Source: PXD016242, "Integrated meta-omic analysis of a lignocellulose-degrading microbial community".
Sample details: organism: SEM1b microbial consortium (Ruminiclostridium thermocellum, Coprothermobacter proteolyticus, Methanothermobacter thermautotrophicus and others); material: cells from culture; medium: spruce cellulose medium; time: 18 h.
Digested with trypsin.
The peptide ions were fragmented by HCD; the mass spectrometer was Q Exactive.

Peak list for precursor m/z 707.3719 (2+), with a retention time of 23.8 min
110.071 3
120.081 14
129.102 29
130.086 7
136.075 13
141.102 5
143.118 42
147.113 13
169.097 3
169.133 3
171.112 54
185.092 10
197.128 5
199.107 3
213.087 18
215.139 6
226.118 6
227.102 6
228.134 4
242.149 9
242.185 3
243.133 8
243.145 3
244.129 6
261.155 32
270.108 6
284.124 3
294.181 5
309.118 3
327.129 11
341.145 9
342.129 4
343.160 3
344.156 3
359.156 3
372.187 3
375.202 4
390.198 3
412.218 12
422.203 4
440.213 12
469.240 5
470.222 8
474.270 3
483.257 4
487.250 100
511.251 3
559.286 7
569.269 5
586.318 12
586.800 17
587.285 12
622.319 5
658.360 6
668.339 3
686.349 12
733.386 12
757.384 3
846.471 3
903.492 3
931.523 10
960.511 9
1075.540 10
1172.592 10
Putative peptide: GIAPDGGLFVPENK
Confidence: very high
Elemental formula: C64H100N16O20; Precursor error: -0.5 ppm; Cleavages seen: 12 of 13; Protein: Threonine synthase (Cthe_1381, A3DF84); Protein positions: 22-35; Order not shown by the fragments: G1-I2
Explained peaks: 487.250 = y4, 171.112 = b2, 143.118 = a2, 261.155 = y2, 129.102 = y1-H2O, 213.087 = PD internal, 586.800 = y11^2+, 120.081 = imm(F), 147.113 = y1, 587.285 = PDGGLF internal, 586.318 = y5, 733.386 = y6, 440.213 = VPEN internal, 327.129 = PDGG internal, 1172.592 = y11, 185.092 = PD-CO internal, 1075.540 = y10, 960.511 = y9, 242.149 = b3, 341.145 = PEN internal, 470.222 = y4-NH3, 130.086 = y1-NH3, 227.102 = PE internal, 270.108 = PDG internal, 244.129 = y2-NH3, 197.128 = VP internal, 141.102 = AP-CO internal, 622.319 = y12^2+, 469.240 = y4-H2O, 228.134 = GGL internal, 375.202 = GGLF internal, 483.257 = a6, 390.198 = y3, 199.107 = PE-CO internal, 372.187 = y3-H2O, 903.492 = y8, 169.097 = AP internal, 846.471 = y7, 169.133 = VP-CO internal, 284.124 = APD internal, 511.251 = b6, 243.145 = y2-H2O, 343.160 = DGGL internal